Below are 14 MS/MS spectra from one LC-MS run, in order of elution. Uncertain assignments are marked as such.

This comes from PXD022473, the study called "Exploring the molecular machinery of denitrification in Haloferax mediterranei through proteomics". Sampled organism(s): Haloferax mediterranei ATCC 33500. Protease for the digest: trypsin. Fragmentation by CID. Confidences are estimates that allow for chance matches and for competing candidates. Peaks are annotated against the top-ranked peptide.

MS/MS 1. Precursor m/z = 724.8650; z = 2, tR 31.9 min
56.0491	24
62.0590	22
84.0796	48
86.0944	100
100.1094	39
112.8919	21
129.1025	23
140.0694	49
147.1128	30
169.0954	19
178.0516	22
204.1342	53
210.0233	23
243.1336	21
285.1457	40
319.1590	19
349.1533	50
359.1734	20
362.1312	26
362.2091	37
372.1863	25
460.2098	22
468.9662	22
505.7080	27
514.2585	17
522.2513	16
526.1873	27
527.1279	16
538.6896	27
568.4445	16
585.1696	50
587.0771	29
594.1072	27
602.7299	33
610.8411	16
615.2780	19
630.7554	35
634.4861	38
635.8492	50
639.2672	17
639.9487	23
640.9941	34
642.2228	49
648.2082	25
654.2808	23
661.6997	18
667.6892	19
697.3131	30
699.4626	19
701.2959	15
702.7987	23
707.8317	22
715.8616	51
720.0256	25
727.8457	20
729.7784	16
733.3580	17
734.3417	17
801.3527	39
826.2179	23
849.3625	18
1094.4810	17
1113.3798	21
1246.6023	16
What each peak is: imm. K-NH3 (84.08); imm. L/I (86.09); y(1)-H2O+ (129.10); y(1)+ (147.11); y(2)+ (204.13); y(3)+ (319.16); y(4)-H2O+ (372.19); p-H2O++ (715.86)
What it could be:
  TTDRIETLEADGK: probable
Mass error: -0.0 ppm
Matched intensity: 19%
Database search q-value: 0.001

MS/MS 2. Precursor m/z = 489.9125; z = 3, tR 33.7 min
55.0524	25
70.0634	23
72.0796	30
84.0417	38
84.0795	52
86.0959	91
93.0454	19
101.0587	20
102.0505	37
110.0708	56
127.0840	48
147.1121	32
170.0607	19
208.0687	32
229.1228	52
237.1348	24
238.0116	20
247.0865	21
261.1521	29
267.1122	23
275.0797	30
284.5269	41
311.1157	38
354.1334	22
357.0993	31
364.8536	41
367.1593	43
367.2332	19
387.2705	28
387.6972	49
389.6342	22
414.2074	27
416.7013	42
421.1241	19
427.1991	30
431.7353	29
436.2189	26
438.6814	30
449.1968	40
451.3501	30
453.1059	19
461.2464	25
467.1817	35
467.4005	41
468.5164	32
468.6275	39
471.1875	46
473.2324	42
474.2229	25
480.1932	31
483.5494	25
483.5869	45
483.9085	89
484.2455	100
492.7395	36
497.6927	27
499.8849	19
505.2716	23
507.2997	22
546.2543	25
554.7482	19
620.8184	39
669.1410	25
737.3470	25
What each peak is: imm. V (72.08); imm. K-NH3 (84.08); imm. L/I (86.10); imm. H (110.07); y(1)+ (147.11); b(2)+ (229.12); y(2)+ (261.15); b(7)++ (416.70); p-H2O+++ (483.91); p-NH3+++ (484.25); y(4)+ (507.30); b(9)++ (554.75)
What it could be:
  EVHESIHEFVNK: probable
Mass error: +0.2 ppm
Matched intensity: 28%
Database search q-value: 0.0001

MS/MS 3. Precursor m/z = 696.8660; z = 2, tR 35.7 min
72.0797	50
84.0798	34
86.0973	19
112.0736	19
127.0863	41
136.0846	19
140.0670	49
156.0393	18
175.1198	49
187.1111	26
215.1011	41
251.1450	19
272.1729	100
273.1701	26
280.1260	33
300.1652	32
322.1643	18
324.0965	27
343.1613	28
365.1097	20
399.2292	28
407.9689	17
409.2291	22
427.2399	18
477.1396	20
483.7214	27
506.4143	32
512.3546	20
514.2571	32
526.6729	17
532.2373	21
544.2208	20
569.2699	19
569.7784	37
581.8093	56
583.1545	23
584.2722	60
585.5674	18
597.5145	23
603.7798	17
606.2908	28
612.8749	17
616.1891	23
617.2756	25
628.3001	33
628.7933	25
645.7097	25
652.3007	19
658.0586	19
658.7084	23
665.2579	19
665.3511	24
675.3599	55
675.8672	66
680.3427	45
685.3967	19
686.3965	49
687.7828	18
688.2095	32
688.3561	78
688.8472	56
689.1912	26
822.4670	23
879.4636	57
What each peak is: imm. V (72.08); imm. L/I (86.10); y(1)+ (175.12); y(7)+ (685.40); p-NH3++ (688.36); y(8)+ (822.47)
What it could be:
  LLNDDHPGVAVSR: probable
Mass error: +1.2 ppm
Matched intensity: 12%
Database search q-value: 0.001

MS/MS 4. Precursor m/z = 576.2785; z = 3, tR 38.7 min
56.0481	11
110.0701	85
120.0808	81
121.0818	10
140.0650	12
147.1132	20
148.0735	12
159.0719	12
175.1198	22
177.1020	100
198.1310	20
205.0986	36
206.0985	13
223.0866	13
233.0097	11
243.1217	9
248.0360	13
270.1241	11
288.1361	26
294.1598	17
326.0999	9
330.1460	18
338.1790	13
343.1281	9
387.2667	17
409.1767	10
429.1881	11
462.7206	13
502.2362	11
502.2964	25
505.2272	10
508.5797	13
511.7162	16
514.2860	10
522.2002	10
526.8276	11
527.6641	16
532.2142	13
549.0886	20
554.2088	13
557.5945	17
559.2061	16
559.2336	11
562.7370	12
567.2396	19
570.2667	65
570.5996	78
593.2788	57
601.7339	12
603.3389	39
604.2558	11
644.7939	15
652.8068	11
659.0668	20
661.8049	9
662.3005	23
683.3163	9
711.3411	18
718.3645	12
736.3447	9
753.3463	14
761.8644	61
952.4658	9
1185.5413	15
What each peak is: imm. H (110.07); imm. F (120.08); y(1)+ (175.12); a(2)+ (177.10); b(2)+ (205.10); b(3)-H2O+ (288.14); internal TVH (338.18); y(3)+ (387.27); y(4)+ (502.30); b(10)++ (505.23); b(11)++ (562.74); p-H2O+++ (570.27); p-NH3+++ (570.60); y(11)++ (593.28); y(5)+ (603.34); b(12)-H2O++ (604.26); y(12)-H2O++ (652.81); y(12)++ (661.80); y(13)++ (711.34); y(6)+ (718.36); b(7)+ (736.34); y(14)-NH3++ (753.35); y(14)++ (761.86); y(11)+ (1185.54)
What it could be:
  GFTVHHGDGTDTDVLR: secure
Mass error: +3.8 ppm
Matched intensity: 61%
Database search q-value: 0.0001

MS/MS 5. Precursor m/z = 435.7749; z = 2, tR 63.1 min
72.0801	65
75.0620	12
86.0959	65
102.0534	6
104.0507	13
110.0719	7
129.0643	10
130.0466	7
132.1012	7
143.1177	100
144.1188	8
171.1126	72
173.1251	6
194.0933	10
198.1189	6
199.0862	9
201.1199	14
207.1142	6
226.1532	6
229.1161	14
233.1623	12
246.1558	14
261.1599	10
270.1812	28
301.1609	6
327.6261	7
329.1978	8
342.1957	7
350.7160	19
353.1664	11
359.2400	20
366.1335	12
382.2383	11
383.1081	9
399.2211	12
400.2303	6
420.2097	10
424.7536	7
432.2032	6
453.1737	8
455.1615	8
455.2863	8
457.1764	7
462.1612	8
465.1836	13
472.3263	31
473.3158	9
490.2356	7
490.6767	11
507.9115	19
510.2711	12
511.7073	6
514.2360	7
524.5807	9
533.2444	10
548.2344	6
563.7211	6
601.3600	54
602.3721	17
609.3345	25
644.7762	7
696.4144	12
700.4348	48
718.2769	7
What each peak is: imm. V (72.08); imm. L/I (86.10); imm. E (102.05); a(2)+ (143.12); b(2)+ (171.11); internal VE (229.12); y(2)+ (246.16); b(3)+ (270.18); y(3)+ (359.24); b(4)+ (399.22); internal IVEL (455.29); y(4)+ (472.33); y(5)+ (601.36); y(6)+ (700.43)
What it could be:
  GIVELIAR: secure
Mass error: +2.1 ppm
Matched intensity: 53%
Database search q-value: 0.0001

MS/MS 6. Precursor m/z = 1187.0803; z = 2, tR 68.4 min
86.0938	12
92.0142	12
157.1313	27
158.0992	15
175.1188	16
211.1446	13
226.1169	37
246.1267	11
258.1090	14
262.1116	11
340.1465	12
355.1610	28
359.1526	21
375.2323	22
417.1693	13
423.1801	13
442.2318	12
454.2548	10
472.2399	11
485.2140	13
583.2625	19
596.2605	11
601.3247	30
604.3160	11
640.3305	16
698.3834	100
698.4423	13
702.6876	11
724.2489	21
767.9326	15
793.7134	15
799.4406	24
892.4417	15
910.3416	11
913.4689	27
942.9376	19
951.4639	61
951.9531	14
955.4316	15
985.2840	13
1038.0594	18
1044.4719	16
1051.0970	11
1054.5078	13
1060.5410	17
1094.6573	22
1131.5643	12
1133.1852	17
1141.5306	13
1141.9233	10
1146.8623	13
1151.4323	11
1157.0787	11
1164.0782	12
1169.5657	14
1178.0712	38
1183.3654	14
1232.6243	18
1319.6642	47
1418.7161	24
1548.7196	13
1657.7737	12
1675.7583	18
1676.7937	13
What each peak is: imm. L/I (86.09); a(2)+ (157.13); y(1)+ (175.12); internal PQ (226.12); internal QE (258.11); internal PQE (355.16); internal ATDA (359.15); y(3)+ (375.23); b(5)+ (472.24); y(5)+ (601.32); y(6)+ (698.38); y(7)+ (799.44); y(8)+ (913.47); y(17)-NH3++ (942.94); y(17)++ (951.46); b(9)+ (955.43); b(10)+ (1054.51); y(9)+ (1060.54); y(10)+ (1131.56); b(11)+ (1141.53); p-H2O++ (1178.07); y(11)+ (1232.62); y(12)+ (1319.66); y(13)+ (1418.72); b(16)-H2O+ (1657.77); b(16)+ (1675.76); y(15)+ (1676.79)
What it could be:
  IATDAPQEEVSTAFNTPPESIR: secure
Mass error: -1.5 ppm
Matched intensity: 58%
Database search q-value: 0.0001

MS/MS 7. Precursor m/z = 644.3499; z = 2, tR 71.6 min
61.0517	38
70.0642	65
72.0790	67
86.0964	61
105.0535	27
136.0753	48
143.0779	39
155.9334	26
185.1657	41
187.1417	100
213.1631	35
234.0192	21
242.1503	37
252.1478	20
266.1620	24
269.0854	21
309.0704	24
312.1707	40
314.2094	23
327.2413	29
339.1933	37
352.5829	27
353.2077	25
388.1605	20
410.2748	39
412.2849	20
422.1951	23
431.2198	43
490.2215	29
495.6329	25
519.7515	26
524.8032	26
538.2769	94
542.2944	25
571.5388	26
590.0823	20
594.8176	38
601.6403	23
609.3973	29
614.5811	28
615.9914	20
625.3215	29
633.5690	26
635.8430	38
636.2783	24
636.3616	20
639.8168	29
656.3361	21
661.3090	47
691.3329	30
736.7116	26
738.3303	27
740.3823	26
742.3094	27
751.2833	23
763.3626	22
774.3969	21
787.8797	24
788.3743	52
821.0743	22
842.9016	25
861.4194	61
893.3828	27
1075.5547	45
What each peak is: imm. V (72.08); imm. L/I (86.10); a(2)+ (185.17); b(2)+ (213.16); b(3)+ (314.21); y(7)++ (431.22); y(9)++ (538.28); y(10)++ (594.82); b(6)-H2O+ (609.40); p-NH3++ (635.84); y(5)+ (661.31); y(6)+ (774.40); y(7)+ (861.42); y(9)+ (1075.55)
What it could be:
  VLTLSLSFDHR: probable
Mass error: -10.1 ppm
Matched intensity: 30%
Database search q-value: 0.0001

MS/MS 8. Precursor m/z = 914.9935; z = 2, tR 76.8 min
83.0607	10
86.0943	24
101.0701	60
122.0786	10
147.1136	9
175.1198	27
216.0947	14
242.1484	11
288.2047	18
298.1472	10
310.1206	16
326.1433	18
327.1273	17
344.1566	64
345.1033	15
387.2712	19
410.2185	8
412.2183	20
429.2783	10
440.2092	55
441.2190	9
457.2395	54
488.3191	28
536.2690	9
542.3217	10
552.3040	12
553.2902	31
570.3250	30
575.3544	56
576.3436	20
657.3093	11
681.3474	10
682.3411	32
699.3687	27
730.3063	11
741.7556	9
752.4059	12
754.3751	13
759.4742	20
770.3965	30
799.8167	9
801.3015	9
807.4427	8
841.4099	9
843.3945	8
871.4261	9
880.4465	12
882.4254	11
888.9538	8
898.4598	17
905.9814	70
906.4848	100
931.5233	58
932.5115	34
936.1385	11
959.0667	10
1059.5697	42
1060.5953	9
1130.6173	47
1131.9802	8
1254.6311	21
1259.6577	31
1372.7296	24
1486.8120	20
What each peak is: imm. L/I (86.09); a(1)+ (101.07); y(1)+ (175.12); b(2)+ (216.09); internal QI (242.15); y(2)+ (288.20); b(3)-H2O+ (326.14); b(3)-NH3+ (327.13); b(3)+ (344.16); y(3)+ (387.27); b(4)-NH3+ (440.21); b(4)+ (457.24); y(4)+ (488.32); b(5)-H2O+ (552.30); b(5)-NH3+ (553.29); b(5)+ (570.33); y(5)+ (575.35); b(6)-H2O+ (681.35); b(6)-NH3+ (682.34); b(6)+ (699.37); b(7)-H2O+ (752.41); y(7)+ (759.47); b(7)+ (770.40); y(15)++ (807.44); b(8)-H2O+ (880.45); b(8)+ (898.46); p-H2O++ (905.98); p-NH3++ (906.48); y(9)+ (931.52); y(10)+ (1059.57); y(11)+ (1130.62); b(12)+ (1254.63); y(12)+ (1259.66); y(13)+ (1372.73)
What it could be:
  QSQILEAQGDAISTVLR: secure
Mass error: +1.9 ppm
Matched intensity: 76%
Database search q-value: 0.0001

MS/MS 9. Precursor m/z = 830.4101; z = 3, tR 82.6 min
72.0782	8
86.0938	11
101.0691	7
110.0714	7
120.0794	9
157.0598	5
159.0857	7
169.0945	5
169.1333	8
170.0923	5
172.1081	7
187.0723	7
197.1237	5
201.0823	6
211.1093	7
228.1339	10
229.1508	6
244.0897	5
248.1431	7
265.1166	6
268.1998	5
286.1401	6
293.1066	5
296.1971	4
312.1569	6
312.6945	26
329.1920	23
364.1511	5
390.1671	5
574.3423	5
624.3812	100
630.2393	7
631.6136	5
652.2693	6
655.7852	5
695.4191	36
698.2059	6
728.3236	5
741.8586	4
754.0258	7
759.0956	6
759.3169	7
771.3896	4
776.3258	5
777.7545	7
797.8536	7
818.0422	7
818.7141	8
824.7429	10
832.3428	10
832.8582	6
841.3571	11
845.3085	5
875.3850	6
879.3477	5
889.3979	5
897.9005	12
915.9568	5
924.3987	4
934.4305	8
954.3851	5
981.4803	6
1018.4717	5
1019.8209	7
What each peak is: imm. H (110.07); imm. F (120.08); internal NL (228.13); a(2)+ (265.12); internal PVV (296.20); y(6)++ (312.69); y(3)+ (329.19); b(3)+ (364.15); y(6)+ (624.38); y(7)+ (695.42); b(14)++ (841.36); b(15)++ (897.90); y(18)-NH3++ (981.48)
What it could be:
  YEAFEAVHDEFQTNLAPVVPGR: uncertain

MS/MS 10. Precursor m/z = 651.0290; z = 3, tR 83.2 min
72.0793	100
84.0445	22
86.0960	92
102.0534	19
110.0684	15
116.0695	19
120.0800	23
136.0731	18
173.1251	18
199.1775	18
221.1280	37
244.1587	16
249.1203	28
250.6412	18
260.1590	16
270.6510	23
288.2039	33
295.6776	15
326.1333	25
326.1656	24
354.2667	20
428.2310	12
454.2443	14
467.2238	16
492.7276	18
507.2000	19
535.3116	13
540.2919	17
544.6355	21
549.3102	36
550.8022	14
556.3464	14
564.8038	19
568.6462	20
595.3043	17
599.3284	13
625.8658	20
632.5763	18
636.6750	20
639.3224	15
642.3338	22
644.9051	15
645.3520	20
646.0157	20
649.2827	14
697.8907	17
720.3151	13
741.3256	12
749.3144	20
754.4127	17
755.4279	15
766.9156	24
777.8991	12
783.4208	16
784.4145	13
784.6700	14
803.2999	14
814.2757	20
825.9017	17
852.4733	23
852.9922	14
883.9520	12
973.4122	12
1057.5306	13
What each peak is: imm. V (72.08); imm. L/I (86.10); imm. H (110.07); imm. F (120.08); a(2)+ (221.13); b(2)+ (249.12); y(4)++ (270.65); y(2)+ (288.20); internal LTHD (467.22); y(4)+ (540.29); y(9)++ (549.31); b(11)++ (599.33); p-NH3+++ (645.35); b(13)-NH3++ (697.89); y(6)+ (754.41); y(13)++ (766.92); b(7)+ (783.42)
What it could be:
  TFAVNHLAPFVLTHDLR: probable
Mass error: +9.0 ppm
Matched intensity: 40%
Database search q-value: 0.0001

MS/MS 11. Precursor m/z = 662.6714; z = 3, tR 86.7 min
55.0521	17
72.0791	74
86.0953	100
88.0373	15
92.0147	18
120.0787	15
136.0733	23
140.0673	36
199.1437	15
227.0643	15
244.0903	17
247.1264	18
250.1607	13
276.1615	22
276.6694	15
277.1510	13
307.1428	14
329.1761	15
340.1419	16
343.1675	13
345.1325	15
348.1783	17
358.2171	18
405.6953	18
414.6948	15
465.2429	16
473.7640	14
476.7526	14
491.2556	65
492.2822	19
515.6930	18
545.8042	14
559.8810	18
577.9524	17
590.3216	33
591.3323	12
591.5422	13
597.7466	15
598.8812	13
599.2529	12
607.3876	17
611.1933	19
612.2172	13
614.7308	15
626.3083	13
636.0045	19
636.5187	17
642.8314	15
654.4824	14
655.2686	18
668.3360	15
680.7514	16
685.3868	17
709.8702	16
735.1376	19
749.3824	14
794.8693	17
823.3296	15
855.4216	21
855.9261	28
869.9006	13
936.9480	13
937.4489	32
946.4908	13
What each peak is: imm. V (72.08); imm. L/I (86.10); imm. D (88.04); y(2)+ (276.16); b(7)-H2O++ (348.18); b(8)-H2O++ (405.70); b(8)++ (414.69); y(8)-NH3++ (465.24); y(4)+ (491.26); y(5)+ (590.32); y(6)-H2O+ (685.39); b(16)++ (855.93); y(8)+ (946.49)
What it could be:
  EKGNAVNDLVQDLVSQTR: probable
Mass error: -12.8 ppm
Matched intensity: 34%
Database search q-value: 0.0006

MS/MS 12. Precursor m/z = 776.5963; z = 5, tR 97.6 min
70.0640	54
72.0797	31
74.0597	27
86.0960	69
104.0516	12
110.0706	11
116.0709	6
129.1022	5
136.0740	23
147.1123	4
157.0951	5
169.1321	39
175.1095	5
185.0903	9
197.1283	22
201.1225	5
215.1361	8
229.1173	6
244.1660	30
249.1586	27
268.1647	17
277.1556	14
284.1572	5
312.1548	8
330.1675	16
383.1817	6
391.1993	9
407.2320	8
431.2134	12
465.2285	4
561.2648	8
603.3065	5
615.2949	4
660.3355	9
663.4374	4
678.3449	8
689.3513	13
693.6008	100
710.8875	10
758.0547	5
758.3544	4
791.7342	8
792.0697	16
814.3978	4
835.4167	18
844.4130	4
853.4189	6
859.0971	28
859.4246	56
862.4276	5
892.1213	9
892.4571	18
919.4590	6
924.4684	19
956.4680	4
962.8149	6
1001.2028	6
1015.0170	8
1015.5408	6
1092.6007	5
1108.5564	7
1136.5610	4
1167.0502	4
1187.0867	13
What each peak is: imm. P (70.06); imm. V (72.08); y(1)++ (74.06); imm. L/I (86.10); imm. M (104.05); imm. H (110.07); y(1)-H2O+ (129.10); imm. Y (136.07); y(1)+ (147.11); internal PV-CO (169.13); internal PV (197.13); internal TV (201.12); internal LD (229.12); y(2)+ (244.17); a(2)+ (249.16); internal PVA (268.16); b(2)+ (277.16); internal DPV (312.15); internal TLD (330.17); b(3)+ (391.20); y(3)+ (407.23); internal TTLD (431.21); b(5)-H2O+ (561.26); b(6)-H2O+ (660.34); b(6)+ (678.34); y(12)++ (710.89); y(20)+++ (758.05); y(21)+++ (791.73); y(21)+++ iso1 (792.07); y(22)+++ (835.42); y(23)+++ (859.10); y(23)+++ iso1 (859.42); b(8)-H2O+ (862.43); y(24)+++ (892.12); y(24)+++ iso1 (892.46); y(25)+++ (924.47); y(26)+++ (962.81); y(9)+ (1092.60); b(10)+ (1108.56); y(20)++ (1136.56); y(21)++ (1187.09)
What it could be:
  YINSTVTTLDPVAMTDEASNHVVTNIHQALVHYPK: probable
Mass error: +3.7 ppm
Matched intensity: 76%
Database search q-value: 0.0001

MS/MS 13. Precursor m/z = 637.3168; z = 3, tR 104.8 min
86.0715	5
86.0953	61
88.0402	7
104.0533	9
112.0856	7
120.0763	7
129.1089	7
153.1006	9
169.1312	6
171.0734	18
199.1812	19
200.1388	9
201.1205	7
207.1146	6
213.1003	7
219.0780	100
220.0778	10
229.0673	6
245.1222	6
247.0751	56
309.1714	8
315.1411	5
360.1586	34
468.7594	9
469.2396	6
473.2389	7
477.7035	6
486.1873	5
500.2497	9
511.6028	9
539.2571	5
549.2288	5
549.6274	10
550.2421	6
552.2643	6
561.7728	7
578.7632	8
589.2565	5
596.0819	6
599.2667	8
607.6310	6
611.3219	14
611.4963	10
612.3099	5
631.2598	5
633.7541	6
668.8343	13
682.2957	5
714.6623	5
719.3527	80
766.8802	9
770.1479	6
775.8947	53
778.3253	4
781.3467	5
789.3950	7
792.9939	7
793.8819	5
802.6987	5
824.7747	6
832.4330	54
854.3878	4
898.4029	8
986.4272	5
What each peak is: imm. L/I (86.10); a(1)+ (88.04); imm. M (104.05); imm. R-NH3 (112.09); a(2)+ (219.08); b(2)-H2O+ (229.07); b(2)+ (247.08); b(3)+ (360.16); b(4)+ (473.24); internal DRLD (500.25); y(9)++ (561.77); y(10)++ (611.32); y(11)++ (668.83); y(12)++ (719.35); y(13)-H2O++ (766.88); y(13)++ (775.89); y(14)++ (832.43)
What it could be:
  DMLITDVADRLDEFTR: probable
Mass error: +1.8 ppm
Matched intensity: 61%
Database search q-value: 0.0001

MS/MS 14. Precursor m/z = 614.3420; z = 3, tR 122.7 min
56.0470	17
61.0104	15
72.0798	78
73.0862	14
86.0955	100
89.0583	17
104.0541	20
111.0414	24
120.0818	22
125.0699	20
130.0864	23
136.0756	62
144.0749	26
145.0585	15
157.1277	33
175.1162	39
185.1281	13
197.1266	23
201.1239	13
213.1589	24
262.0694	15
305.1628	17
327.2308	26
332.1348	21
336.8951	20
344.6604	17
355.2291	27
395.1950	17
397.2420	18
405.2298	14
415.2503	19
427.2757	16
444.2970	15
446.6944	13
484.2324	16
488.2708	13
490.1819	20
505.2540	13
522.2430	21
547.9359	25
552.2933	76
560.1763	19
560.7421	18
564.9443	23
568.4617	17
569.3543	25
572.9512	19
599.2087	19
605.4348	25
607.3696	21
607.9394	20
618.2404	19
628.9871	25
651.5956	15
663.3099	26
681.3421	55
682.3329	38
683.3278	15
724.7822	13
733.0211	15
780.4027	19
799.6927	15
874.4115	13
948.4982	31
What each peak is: imm. V (72.08); imm. L/I (86.10); imm. M (104.05); imm. F (120.08); imm. Y (136.08); y(1)+ (175.12); b(2)+ (185.13); b(4)+ (355.23); y(3)+ (405.23); y(4)+ (552.29); b(6)+ (569.35); y(5)+ (681.34); y(6)+ (780.40); b(9)+ (948.50)
What it could be:
  LAGILTTYDLVEFMVR: probable
Mass error: +12.9 ppm
Matched intensity: 38%
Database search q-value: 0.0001